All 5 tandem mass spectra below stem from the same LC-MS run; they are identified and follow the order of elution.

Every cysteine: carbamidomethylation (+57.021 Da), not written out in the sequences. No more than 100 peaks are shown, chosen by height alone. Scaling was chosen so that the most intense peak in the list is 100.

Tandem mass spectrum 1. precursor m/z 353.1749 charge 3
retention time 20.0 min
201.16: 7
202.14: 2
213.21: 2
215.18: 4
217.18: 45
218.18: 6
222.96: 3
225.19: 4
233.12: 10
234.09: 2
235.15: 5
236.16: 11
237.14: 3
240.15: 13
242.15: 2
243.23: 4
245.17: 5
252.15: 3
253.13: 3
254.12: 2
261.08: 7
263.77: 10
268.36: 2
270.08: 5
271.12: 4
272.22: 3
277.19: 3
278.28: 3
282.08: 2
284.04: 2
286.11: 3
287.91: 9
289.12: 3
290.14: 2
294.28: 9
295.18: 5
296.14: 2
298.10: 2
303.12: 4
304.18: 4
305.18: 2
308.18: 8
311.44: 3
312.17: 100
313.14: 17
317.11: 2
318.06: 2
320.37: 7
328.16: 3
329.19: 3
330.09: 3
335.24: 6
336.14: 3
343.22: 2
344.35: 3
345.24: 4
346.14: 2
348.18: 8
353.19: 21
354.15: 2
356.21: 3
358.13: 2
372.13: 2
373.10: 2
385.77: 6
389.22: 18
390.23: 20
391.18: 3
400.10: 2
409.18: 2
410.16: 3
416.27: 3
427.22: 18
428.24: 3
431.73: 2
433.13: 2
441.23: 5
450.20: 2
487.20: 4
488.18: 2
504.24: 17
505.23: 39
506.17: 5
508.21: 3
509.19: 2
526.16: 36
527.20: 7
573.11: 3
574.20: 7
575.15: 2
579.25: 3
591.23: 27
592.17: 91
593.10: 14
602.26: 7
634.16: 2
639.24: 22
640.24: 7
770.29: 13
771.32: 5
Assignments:
263.77	y4^2
287.91	b3
312.17	y2
427.22	y3
428.24	y3+i
526.16	y4
527.20	y4+i
639.24	y5
640.24	y5+i
770.29	y6
771.32	y6+i
Best hit: ASEMIVDHR (confidence 0.99)
Bond coverage: 5 of 8 | Source protein: UPF0358 protein YlaN (ylaN, O07638)

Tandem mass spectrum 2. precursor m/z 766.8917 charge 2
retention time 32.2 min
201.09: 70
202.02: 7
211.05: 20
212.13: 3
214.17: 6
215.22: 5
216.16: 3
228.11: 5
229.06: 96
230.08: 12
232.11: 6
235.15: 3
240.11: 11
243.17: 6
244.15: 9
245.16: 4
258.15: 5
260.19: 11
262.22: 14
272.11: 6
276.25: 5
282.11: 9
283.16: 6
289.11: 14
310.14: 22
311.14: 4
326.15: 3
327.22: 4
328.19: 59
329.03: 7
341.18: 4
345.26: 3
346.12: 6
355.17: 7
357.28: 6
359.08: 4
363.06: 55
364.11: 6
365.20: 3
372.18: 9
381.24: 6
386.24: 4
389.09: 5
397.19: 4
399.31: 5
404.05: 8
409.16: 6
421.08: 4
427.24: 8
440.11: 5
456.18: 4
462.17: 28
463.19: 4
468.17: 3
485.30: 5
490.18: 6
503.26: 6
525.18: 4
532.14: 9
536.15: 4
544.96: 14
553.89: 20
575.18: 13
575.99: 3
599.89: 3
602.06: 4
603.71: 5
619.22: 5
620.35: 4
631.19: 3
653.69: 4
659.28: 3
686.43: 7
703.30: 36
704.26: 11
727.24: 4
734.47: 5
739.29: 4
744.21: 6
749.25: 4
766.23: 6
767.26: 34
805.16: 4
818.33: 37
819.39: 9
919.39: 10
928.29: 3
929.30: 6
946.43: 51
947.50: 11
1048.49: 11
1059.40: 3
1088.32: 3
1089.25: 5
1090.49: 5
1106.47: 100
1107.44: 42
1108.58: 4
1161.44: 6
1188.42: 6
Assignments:
201.09	a2
211.05	b2-H2O
229.06	b2
244.15	y2-H2O
262.22	y2
310.14	b3-H2O
328.19	b3
346.12	y3-NH3
363.06	y3
364.11	y3+i
409.16	b4-H2O
427.24	b4
462.17	y4
463.19	y4+i
553.89	y9^2
575.18	y5
575.99	y5+i
703.30	y6
704.26	y6+i
818.33	y7
819.39	y7+i
946.43	y8
947.50	y8+i
1106.47	y9
1107.44	y9+i
Best hit: EVVVCQDQLVTSR (confidence 0.99)
Bond coverage: 10 of 12 | Source protein: General stress protein 18 (yfkM, P80876)

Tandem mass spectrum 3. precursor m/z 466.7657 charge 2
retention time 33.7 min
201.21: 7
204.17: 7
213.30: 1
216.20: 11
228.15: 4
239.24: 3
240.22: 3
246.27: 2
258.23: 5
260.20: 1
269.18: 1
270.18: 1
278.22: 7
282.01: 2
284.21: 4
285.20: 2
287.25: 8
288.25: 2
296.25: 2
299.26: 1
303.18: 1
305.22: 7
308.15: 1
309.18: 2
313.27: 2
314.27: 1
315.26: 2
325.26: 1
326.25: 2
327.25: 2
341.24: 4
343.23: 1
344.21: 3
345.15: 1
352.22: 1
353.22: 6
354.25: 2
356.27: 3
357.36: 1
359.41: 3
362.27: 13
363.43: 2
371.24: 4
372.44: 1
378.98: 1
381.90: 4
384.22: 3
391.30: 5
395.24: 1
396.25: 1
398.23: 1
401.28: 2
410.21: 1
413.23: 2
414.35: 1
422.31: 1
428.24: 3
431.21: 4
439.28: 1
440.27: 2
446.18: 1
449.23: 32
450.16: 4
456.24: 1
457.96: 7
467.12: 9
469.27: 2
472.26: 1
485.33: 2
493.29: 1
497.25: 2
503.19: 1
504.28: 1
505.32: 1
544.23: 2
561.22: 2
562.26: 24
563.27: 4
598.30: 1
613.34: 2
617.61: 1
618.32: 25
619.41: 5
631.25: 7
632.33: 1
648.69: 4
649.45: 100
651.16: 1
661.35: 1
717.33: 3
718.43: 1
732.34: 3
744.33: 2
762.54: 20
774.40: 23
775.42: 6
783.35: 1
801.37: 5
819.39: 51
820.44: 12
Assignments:
216.20	b3
278.22	y2
287.25	a4
315.26	b4
344.21	a5
391.30	y3
401.28	a6
618.32	y6
619.41	y6+i
774.40	y8
775.42	y8+i
Best hit: SAGVGGIIMK (confidence 0.90)
Bond coverage: 5 of 9 | Source protein: Uncharacterized N-acetyltransferase YjcF (yjcF, O31628)

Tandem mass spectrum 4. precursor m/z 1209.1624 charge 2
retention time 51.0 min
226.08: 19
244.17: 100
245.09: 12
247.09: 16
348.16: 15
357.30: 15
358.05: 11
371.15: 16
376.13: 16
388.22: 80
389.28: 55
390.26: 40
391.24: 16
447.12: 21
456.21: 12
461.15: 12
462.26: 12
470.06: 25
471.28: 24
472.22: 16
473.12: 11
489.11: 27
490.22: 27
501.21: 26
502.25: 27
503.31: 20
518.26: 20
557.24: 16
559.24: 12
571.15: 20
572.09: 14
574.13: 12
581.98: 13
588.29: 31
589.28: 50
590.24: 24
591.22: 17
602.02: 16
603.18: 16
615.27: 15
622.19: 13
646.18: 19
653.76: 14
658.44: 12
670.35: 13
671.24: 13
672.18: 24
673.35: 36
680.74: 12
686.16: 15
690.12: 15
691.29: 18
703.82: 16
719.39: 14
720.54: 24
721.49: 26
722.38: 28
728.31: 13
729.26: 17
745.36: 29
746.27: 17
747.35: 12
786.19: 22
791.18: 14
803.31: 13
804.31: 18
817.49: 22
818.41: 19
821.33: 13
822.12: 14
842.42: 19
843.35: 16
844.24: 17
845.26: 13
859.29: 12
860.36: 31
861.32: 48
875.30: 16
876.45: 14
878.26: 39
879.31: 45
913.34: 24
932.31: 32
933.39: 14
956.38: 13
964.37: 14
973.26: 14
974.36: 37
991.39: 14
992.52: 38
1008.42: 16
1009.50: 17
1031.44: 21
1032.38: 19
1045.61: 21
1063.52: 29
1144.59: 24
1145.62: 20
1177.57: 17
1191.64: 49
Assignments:
244.17	y2
247.09	b2
348.16	a3
357.30	y3
376.13	b3
447.12	b4
456.21	y4
518.26	b5
571.15	y5
646.18	b6 or y11^2
670.35	y6
728.31	b7-NH3
745.36	b7
746.27	b7+i
844.24	b8
Best hit: VM(ox)EAAQVVSVPHEQLIVDVIPK (confidence 0.99)
Bond coverage: 11 of 21 | Source protein: Cell division protein FtsA (ftsA, P28264)

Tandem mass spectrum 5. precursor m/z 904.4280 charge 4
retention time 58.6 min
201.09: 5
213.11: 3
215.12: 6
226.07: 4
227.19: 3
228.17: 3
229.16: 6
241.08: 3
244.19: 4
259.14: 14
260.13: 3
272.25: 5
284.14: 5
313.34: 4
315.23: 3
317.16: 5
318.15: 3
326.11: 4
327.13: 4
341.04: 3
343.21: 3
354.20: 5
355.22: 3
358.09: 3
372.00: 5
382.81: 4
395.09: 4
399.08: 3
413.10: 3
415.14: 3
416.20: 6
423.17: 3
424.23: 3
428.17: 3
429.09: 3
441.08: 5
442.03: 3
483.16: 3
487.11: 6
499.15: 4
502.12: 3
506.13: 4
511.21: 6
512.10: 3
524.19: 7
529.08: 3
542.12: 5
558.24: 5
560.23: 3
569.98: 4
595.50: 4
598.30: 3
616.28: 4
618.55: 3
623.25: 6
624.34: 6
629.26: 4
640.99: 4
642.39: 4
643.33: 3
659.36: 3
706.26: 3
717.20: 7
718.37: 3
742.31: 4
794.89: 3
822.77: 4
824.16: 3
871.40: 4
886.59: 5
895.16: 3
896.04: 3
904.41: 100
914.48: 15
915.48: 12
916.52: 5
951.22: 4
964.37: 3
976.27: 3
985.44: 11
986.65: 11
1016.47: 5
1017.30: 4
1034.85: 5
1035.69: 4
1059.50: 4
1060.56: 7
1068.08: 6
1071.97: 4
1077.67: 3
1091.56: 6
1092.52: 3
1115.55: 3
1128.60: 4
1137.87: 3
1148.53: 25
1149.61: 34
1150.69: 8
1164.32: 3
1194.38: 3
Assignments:
315.23	b4
502.12	y4
558.24	b6
616.28	y5
717.20	y6
718.37	y6+i
914.48	y17^2
1071.97	b20^2
1115.55	y10
Best hit: GGAEENYDELRYEGFGPNGSMIIVDALTNNVNR (confidence 0.90)
Bond coverage: 8 of 32 | Source protein: Probable transcriptional regulatory protein YeeI (yeeI, O31509)

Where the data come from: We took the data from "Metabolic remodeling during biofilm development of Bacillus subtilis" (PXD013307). Species sampled: Bacillus subtilis subsp. subtilis NCIB 3610 = ATCC 6051 = DSM 10. Experimental condition: strain: NCIB 3610; material: pellicle biofilm cells; time: 32 h. Digested with trypsin. Fragmented using HCD. The fragment scans are low resolution (about ±0.5 m/z).